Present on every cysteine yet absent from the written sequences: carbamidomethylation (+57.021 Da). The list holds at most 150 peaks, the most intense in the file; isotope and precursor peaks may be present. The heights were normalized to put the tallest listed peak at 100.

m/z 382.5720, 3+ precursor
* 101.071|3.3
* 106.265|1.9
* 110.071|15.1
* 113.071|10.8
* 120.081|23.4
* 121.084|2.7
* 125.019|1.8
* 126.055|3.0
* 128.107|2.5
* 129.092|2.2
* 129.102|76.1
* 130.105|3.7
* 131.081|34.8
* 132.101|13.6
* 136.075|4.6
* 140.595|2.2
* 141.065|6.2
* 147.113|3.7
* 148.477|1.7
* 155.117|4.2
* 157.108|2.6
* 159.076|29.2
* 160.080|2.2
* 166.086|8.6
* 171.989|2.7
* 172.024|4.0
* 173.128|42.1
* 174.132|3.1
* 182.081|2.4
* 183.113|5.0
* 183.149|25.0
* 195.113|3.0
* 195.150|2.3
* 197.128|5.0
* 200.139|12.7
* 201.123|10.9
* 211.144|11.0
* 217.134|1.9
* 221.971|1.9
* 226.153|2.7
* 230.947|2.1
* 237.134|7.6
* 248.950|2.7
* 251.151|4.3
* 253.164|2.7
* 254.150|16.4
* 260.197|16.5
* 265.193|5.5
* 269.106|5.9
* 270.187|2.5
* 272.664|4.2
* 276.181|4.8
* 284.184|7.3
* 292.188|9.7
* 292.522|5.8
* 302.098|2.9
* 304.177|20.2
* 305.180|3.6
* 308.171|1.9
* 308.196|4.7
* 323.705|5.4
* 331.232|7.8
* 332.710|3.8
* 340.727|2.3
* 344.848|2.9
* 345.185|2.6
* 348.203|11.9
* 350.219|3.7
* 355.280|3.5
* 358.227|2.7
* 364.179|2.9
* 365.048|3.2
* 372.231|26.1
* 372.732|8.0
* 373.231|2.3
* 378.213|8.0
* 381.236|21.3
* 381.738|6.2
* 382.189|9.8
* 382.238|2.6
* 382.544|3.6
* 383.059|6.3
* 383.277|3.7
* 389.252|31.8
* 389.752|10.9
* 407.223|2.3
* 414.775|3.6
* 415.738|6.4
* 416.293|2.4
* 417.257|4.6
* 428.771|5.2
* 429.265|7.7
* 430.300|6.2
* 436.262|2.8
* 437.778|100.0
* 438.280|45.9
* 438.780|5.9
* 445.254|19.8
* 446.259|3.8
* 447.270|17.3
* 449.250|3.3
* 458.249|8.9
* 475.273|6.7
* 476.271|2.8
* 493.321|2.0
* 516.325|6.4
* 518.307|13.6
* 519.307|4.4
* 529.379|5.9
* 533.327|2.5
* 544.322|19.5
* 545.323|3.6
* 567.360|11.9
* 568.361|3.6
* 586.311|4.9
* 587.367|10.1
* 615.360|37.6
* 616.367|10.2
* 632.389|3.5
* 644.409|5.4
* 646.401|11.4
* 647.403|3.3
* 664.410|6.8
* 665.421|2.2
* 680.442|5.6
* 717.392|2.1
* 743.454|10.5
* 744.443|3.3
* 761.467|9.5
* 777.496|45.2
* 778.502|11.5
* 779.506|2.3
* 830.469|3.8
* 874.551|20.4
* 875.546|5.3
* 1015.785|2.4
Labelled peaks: [(132.101, "y1 +L"), (260.197, "y2 +K"), (331.232, "y3 +A"), (430.300, "y4 +V"), (567.360, "y5 +H"), (284.184, "y5²⁺"), (680.442, "y6 +L"), (340.727, "y6²⁺"), (777.496, "y7 +P"), (389.252, "y7²⁺"), (874.551, "y8 +P"), (437.778, "y8²⁺"), (292.188, "y8³⁺"), (159.076, "b2 +AS"), (429.265, "y8-NH3²⁺"), (141.065, "b2-H2O"), (254.150, "b3-H2O"), (131.081, "a2"), (308.171, "int HVA"), (308.196, "int LPP"), (348.203, "int PLH"), (350.219, "int LHV"), (445.254, "int PPLH"), (447.270, "int PLHV"), (518.307, "int PLHVA"), (544.322, "int PPLHV"), (615.360, "int PPLHVA"), (646.401, "int PLHVAK"), (110.071, "immonium H"), (160.080, "b2 M+1"), (292.522, "y8³⁺ M+1"), (389.752, "y7²⁺ M+1"), (438.280, "y8²⁺ M+1"), (438.780, "y8²⁺ M+2"), (446.259, "int PPLH M+1"), (519.307, "int PLHVA M+1"), (545.323, "int PPLHV M+1"), (568.361, "y5 M+1"), (616.367, "int PPLHVA M+1"), (647.403, "int PLHVAK M+1"), (778.502, "y7 M+1"), (779.506, "y7 M+2")]
Possible identities:
1) ASLPPLHVAKL (confidence 99%)
Elemental formula: C54H92N14O13
Calculated mass: 1144.6968 Da
Error: -2.3 ppm
Bonds covered: 9 of 10
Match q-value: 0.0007

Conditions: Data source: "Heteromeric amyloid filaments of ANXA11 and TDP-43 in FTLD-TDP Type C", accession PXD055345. Sample source (organism): Homo sapiens. Digest: chymotrypsin. Fragmentation by HCD; spectra measured on Q Exactive Plus.